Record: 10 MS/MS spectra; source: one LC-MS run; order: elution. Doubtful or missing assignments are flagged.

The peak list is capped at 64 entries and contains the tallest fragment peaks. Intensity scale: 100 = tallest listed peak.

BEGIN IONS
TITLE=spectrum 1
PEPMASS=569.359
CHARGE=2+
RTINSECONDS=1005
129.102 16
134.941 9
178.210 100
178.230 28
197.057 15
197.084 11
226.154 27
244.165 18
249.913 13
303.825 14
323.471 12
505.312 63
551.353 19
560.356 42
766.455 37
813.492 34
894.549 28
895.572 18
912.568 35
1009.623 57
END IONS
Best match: KPVGAAK(gg)KPK 90%; KPVGAAKK(gg)PK 10%
Localization is not certain.
Monoisotopic mass: 1136.7030 Da
Identified fragments, assuming the first:
* 505.31 = y9^2
* 1009.62 = y9
* 560.36 = p-H2O^2
* 766.46 = b7
* 912.57 = y8
* 813.49 = y7
* 894.55 = b8
* 226.15 = b2
* 244.17 = y2
* 129.10 = y1-H2O

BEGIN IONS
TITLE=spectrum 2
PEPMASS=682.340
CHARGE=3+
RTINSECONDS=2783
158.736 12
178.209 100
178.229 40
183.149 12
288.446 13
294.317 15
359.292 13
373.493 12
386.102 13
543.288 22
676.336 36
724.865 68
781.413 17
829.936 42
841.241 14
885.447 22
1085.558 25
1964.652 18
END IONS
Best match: QEEPLPEHPQDGAK(gg)LSR 90%
Monoisotopic mass: 2043.9974 Da
Identified fragments:
* 724.87 = y12^2
* 829.94 = y14^2
* 676.34 = y11^2
* 1085.56 = y9
* 885.45 = y15-H2O^2
* 543.29 = y9^2
* 781.41 = y13^2

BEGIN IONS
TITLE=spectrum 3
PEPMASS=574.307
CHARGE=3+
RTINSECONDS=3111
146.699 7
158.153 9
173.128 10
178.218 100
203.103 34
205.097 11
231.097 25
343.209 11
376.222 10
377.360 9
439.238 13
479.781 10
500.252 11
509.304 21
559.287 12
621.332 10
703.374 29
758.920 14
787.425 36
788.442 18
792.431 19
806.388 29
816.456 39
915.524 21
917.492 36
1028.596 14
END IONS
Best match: FGMNDKIVIEK(gg)QGK 80%; FGMNDKIVIEKQGK(gg) 10%
Localization is not certain.
Identified fragments, assuming the first:
* 816.46 = y6
* 787.43 = y13^2
* 703.37 = y5
* 806.39 = b7
* 915.52 = y7
* 1028.60 = y8
* 758.92 = y12^2
* 205.10 = b2

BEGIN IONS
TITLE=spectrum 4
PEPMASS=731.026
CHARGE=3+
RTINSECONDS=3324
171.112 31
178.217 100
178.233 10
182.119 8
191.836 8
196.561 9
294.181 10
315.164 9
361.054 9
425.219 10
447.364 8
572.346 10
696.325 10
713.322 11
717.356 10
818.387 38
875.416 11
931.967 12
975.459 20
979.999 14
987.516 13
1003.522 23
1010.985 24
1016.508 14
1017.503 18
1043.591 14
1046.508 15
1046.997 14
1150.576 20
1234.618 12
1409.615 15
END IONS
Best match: VAASNIVQMK(gg)DDHDKMFK 45%; VAASNIVQMKDDHDK(gg)MFK 45%
Localization is not certain.
Identified fragments, assuming the first:
* 818.39 = y12^2
* 171.11 = b2
* 1010.99 = y16^2
* 975.46 = y15^2
* 1046.51 = y17^2
* 875.42 = b15-NH3^2
* 294.18 = y2
* 425.22 = y3
* 315.16 = int(SNI)

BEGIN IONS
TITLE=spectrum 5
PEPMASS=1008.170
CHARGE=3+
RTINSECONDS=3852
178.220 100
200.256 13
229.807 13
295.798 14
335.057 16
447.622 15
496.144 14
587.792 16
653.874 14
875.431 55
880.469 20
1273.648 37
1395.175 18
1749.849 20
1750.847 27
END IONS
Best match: TPK(gg)EKEEFAVPENSSVQQFKEEISK 30%; TPKEK(gg)EEFAVPENSSVQQFKEEISK 30%; none of these 40%
Localization is not certain.
Identified fragments, assuming the first:
* 875.43 = y15^2
* 1273.65 = b10
* 1750.85 = y15 13C
* 1749.85 = y15
* 880.47 = y7
* 1395.18 = b23^2
* 587.79 = b9^2

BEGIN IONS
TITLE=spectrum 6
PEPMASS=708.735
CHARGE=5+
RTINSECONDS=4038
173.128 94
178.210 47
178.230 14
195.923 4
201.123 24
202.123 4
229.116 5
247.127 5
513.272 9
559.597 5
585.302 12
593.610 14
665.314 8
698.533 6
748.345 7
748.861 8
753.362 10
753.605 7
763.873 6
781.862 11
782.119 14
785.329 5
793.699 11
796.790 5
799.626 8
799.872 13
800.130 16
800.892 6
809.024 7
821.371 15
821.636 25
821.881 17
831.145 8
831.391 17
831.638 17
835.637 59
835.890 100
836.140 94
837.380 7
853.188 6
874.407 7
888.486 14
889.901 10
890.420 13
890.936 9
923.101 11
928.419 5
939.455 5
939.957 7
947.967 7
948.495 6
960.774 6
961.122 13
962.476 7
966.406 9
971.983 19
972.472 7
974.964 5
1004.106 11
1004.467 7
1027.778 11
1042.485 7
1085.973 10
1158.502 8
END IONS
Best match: SLGSADELFK(gg)HYEAVHDAGNDSGHGGESNLALK 90%
Monoisotopic mass: 3538.6349 Da
Identified fragments:
* 173.13 = a2
* 201.12 = b2
* 821.37 = y17^2
* 888.49 = y9
* 593.61 = y18^3
* 585.30 = y12^2
* 923.10 = y25^3
* 889.90 = y18^2
* 513.27 = y10^2
* 939.96 = y19^2 13C
* 763.87 = y16^2
* 974.96 = y20^2
* 939.46 = y19^2

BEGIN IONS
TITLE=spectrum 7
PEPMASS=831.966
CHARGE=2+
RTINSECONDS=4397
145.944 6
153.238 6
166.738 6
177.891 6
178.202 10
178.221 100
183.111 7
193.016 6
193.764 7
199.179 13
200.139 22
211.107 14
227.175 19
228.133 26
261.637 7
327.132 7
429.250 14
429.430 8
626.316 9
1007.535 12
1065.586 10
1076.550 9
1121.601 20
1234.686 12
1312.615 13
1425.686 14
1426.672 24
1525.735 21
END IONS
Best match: ILMAINGK(gg)VFDVTK 60%; ILMAINGKVFDVTK(gg) 30%
Localization is not certain.
Identified fragments, assuming the first:
* 1121.60 = y9
* 227.18 = b2
* 429.25 = b4
* 199.18 = a2
* 1234.69 = y10
* 1007.54 = y8

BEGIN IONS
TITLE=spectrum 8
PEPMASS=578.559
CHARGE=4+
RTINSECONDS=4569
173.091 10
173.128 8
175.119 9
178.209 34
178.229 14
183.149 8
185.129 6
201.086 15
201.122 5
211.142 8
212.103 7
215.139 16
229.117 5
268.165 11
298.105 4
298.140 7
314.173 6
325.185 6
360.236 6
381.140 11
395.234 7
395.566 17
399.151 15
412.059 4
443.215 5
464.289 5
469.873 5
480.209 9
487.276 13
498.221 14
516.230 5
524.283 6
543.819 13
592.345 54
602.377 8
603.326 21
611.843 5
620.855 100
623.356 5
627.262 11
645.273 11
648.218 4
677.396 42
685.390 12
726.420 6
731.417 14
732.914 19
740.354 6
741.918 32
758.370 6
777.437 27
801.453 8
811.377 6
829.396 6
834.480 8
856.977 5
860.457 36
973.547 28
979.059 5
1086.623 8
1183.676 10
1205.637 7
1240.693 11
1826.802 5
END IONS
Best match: EADTVELAELGPLLEEK(gg)GKR 95%; EADTVELAELGPLLEEKGK(gg)R 5%
Localization is not certain.
Monoisotopic mass: 2310.2067 Da
Identified fragments, assuming the first:
* 620.86 = y10^2
* 592.35 = y9^2
* 677.40 = y11^2
* 860.46 = y6
* 741.92 = y12^2
* 973.55 = y7
* 777.44 = y13^2
* 732.91 = y12-H2O^2
* 201.09 = b2
* 399.15 = b4-H2O
* 731.42 = y5
* 498.22 = b5-H2O
* 487.28 = y7^2
* 543.82 = y8^2
* 627.26 = b6-H2O
* 645.27 = b6
* 268.17 = int(LGP)
* 1240.69 = y10
* 1183.68 = y9
* 173.09 = a2
* 175.12 = y1
* 602.38 = y4
* 1086.62 = y8
* 173.13 = int(TV-CO)
* 395.23 = y9^3
* 811.38 = b8-H2O
* 360.24 = y3
* 325.19 = y7^3
* 829.40 = b8
* 185.13 = int(LA)
* 314.17 = int(ELA)
* 740.35 = b7-H2O
* 201.12 = int(TV)
* 516.23 = b5
* 611.84 = y10-H2O^2
* 443.22 = int(ELAE)
* 229.12 = int(VE)
* 298.11 = b3-H2O

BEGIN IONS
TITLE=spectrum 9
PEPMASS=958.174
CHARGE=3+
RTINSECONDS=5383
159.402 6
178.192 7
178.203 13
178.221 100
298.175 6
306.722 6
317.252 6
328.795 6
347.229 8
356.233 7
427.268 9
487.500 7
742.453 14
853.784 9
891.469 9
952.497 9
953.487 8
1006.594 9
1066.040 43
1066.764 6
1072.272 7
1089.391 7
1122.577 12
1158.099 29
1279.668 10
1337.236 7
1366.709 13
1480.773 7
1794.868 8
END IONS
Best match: TTLK(gg)ALPEGAC(cam)HLSC(cam)LQIASFLLSK 60%; none of these 40%
Identified fragments:
* 1066.04 = y19^2
* 1158.10 = y21^2
* 742.45 = b6
* 1122.58 = y20^2
* 427.27 = int(LK(gg)A)
* 1006.59 = y9
* 952.50 = p-NH3^3
* 347.23 = y3
* 298.18 = b3-H2O

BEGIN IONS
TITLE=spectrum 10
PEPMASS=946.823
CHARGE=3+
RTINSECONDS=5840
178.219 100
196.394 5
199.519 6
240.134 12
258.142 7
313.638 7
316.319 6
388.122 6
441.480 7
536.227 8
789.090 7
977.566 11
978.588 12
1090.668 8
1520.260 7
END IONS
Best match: GSLLGC(cam)SIDITSAADSEAITFQK(gg)LVK 55%; none of these 45%
Identified fragments:
* 240.13 = b3-H2O
* 977.57 = y7
* 1090.67 = y8
* 258.14 = b3

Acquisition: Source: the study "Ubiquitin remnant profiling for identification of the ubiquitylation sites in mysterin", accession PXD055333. Derived from Homo sapiens. Experimental condition: strain: HEK293T; material: cells; genotype: mysterin ATPase mutant (K2426A/K2775A) overexpression; extract: K-ε-GG ubiquitin remnant peptide enrichment. Digestion: trypsin. Recorded with HCD fragmentation (instrument: Orbitrap Fusion Lumos).